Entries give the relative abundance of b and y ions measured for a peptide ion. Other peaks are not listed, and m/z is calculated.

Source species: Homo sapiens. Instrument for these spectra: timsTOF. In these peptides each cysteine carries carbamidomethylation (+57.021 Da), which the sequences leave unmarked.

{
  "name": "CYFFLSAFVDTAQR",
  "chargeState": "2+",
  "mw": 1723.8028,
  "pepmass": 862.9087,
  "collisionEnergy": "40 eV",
  "masses": [303.178, 324.101, 374.215, 471.170, 475.262, 590.289, 618.238, 689.358, 731.322, 818.354, 836.426, 889.391, 907.463, 994.495, 1036.460, 1107.579, 1135.528, 1254.648, 1351.603, 1401.716],
  "heights": [193, 467, 205, 685, 343, 325, 287, 470, 311, 156, 695, 197, 165, 1000, 110, 260, 152, 65, 77, 61],
  "label": ["y2", "b2", "y3", "b3", "y4", "y5", "b4", "y6", "b5", "b6", "y7", "b7", "y8", "y9", "b8", "y10", "b9", "y11", "b11", "y12"]
}

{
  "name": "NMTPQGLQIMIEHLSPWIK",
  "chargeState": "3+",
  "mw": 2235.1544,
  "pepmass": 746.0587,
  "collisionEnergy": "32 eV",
  "masses": [246.091, 347.138, 505.277, 543.329, 572.250, 630.361, 742.355, 832.963, 880.504, 896.993, 945.519, 996.043, 1009.547, 1253.671],
  "heights": [335, 307, 342, 166, 214, 345, 313, 141, 172, 188, 1000, 332, 89, 105],
  "label": ["b2", "b3", "y8++", "y4", "b5", "y5", "b7", "y14++", "y7", "y15++", "y16++", "y17++", "y8", "y10"]
}

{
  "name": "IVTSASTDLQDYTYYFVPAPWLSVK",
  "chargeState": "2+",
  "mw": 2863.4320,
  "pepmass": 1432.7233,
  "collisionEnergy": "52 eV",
  "masses": [446.297, 472.277, 559.309, 660.356, 729.429, 775.383, 800.466, 888.467, 897.519, 996.588, 1016.526, 1143.656, 1294.616, 1306.719, 1469.783, 1570.830],
  "heights": [196, 239, 280, 308, 75, 141, 193, 187, 1000, 271, 190, 150, 199, 205, 109, 138],
  "label": ["y4", "b5", "b6", "b7", "y6", "b8", "y7", "b9", "y8", "y9", "b10", "y10", "b12", "y11", "y12", "y13"]
}

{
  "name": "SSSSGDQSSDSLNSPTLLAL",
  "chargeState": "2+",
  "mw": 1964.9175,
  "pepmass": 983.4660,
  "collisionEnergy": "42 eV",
  "masses": [429.307, 521.184, 627.408, 649.242, 828.483, 938.333, 1252.492, 1317.690, 1339.524, 1445.748, 1537.625],
  "heights": [1000, 444, 410, 624, 547, 983, 214, 641, 667, 410, 598],
  "label": ["y4", "b6", "y6", "b7", "y8", "b10", "b13", "y13", "b14", "y14", "b16"]
}

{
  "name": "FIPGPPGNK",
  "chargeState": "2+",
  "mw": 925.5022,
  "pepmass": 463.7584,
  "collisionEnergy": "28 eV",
  "masses": [415.230, 415.234, 512.283, 512.287, 569.304, 666.357, 666.361],
  "heights": [645, 318, 252, 766, 822, 804, 1000],
  "label": ["y4", "b4", "y5", "b5", "y6", "y7", "b7"]
}